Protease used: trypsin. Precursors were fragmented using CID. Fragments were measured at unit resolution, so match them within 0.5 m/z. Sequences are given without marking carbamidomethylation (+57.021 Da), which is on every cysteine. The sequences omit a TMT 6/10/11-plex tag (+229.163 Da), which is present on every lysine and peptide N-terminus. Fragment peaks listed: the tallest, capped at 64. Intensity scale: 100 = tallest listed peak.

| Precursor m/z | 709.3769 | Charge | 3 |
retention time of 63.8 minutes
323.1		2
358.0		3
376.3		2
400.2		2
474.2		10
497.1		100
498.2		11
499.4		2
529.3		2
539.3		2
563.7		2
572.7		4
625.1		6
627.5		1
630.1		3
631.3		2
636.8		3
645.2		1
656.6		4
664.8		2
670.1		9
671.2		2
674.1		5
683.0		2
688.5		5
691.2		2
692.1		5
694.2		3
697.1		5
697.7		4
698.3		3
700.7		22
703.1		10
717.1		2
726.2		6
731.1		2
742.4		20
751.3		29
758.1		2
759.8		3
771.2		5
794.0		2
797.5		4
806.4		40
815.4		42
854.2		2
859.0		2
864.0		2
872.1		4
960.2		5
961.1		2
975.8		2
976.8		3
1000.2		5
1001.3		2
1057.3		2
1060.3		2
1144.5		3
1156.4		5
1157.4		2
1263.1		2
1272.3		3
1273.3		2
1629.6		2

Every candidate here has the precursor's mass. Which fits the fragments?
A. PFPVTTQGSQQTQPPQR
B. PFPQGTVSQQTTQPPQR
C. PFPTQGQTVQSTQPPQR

Option A. The b and y ion matches total 16 for A, 6 for B and 6 for C.

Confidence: 0.99
Peak annotations: 474.2 = b2, 497.1 = y4, 498.2 = y4 13C, 572.7 = b9 2+, 625.1 = y5, 636.8 = b10 2+, 670.1 = b4, 671.2 = b4 13C, 700.7 = b11 2+, 703.1 = prec-H2O 3+, 726.2 = y6, 742.4 = b12-H2O 2+, 751.3 = b12 2+, 771.2 = b5, 806.4 = b13-H2O 2+, 815.4 = b13 2+, 872.1 = b6, 1000.2 = b7, 1001.3 = b7 13C, 1144.5 = b9, 1272.3 = b10, 1273.3 = b10 13C, 1629.6 = b13